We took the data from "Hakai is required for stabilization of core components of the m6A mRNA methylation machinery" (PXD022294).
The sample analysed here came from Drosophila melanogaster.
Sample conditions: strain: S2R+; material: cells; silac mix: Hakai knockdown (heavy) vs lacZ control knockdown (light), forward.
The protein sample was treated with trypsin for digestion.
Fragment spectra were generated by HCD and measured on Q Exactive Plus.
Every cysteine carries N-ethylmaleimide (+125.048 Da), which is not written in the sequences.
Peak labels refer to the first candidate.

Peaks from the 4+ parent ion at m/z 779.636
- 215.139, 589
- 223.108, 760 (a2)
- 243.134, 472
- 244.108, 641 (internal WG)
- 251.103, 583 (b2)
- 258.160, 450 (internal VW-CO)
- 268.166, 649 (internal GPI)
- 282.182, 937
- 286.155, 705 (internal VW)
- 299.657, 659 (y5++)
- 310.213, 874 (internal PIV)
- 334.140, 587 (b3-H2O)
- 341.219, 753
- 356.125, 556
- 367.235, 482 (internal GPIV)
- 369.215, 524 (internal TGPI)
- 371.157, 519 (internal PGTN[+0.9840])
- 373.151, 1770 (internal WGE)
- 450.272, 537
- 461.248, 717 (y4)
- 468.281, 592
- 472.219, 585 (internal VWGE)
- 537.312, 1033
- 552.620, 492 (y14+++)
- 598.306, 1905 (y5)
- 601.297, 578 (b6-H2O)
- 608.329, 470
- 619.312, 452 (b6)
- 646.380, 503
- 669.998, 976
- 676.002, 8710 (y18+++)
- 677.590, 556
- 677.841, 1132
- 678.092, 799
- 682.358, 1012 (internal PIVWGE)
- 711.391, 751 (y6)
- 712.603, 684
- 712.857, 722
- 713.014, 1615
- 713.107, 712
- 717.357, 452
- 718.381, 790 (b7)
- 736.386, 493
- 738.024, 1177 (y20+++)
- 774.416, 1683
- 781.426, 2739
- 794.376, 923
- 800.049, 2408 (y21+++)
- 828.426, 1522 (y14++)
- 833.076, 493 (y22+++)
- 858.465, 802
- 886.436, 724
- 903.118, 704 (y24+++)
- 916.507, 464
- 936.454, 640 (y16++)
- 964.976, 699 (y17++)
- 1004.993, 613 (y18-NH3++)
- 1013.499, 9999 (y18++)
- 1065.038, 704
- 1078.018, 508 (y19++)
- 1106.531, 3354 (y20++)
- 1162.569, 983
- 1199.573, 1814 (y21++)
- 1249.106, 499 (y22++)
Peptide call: YSTGPIVWGEPGTN[+0.9840]GQHAFYQLIHQGTR (85%); else anything else (15%)
Mods: deamidation on N14 | Formula: C141H203N39O42 | Bond coverage: 13 of 27 | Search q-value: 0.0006 | Source protein: Glucose-6-phosphate isomerase (Pgi, P52029) | Residues the ladder does not order: Y1-S2, T3-G4, P5-I6, T13-N14, G15-L22, Q25-R28